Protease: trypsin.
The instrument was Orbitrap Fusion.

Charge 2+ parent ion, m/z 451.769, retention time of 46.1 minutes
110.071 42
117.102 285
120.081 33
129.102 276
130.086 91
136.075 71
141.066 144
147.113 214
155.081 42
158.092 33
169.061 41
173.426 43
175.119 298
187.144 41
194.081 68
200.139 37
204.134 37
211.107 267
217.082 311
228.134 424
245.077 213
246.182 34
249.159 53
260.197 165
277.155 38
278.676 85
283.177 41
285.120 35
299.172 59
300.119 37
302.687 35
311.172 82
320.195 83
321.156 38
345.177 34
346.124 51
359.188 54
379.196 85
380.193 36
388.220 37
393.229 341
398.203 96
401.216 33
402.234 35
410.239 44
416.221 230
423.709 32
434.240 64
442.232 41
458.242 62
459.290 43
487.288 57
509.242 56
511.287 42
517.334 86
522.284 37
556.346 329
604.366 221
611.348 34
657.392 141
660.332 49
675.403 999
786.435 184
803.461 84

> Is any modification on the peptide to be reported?
None.

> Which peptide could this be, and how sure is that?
{"VQASGSIIK": "99%"}

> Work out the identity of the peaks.
129.102 -> y1-18, 130.086 -> y1-17, 147.113 -> y1, 200.139 -> a2, 211.107 -> b2-17, 228.134 -> b2, 260.197 -> y2, 299.172 -> b3, 302.687 -> y6^2, 345.177 -> int. SGSI, 393.229 -> y8-18^2, 402.234 -> y8^2, 517.334 -> y5, 604.366 -> y6, 657.392 -> y7-18, 675.403 -> y7, 786.435 -> y8-17, 803.461 -> y8

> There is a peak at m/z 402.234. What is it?
The peak at m/z 402.234 comes from y8^2, that is, the last 8 residues (QASGSIIK), charge 2+.

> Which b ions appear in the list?
b2 and b3.